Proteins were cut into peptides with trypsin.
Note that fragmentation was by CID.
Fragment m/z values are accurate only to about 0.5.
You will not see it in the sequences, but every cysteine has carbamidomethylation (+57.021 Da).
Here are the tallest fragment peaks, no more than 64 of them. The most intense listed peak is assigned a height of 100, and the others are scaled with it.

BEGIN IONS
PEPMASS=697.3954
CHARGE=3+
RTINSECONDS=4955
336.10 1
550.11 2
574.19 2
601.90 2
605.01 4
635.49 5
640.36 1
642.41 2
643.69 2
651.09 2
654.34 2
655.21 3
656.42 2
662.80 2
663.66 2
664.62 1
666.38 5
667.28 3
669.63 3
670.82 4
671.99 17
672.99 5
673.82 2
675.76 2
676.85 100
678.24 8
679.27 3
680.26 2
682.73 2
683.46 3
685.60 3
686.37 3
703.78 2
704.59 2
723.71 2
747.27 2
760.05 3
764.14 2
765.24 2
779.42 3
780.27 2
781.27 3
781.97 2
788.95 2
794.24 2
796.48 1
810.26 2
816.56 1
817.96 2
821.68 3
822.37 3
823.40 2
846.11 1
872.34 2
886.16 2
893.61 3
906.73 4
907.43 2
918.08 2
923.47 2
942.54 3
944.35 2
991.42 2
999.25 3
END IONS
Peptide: unknown